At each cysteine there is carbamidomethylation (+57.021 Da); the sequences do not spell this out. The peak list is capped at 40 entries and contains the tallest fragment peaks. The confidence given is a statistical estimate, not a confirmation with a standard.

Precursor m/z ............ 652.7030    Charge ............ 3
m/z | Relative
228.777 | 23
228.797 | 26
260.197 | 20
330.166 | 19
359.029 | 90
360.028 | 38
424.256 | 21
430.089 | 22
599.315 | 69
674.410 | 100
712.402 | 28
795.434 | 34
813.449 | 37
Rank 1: PPVAAYLTIDQIIETALK - probable
Modifications: none | Elemental formula: C91H150N20O27 | Mass error: -5.5 ppm | Backbone bonds with an ion: 5 of 17 | Species: Caenorhabditis elegans | Peptide ends: one end was not made by the enzyme | Order taken from the database: P1-Y6, I9-I12, I13-A16, L17-K18
Labelled peaks: 260.20 (y2), 330.17 (internal TID), 599.32 (b6), 674.41 (y6), 712.40 (b7), 795.43 (b8-H2O), 813.45 (b8)

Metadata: Sample: Caenorhabditis elegans. Young adult worms sonicated in PTS buffer; biotinylated proteins enriched on streptavidin agarose; reduced, alkylated, trypsin digested, detergent removed, C18 desalted. Experimental condition: material: whole animals, neuronal proteins labelled by TurboID; genotype: pkc-1(nj3) loss of function; pan-neuronal TurboID; time: young adult; extract: streptavidin-enriched proteins, total peptides. Digestion protease: trypsin. Tandem mass spectra were obtained on Q Exactive HF by means of HCD fragmentation.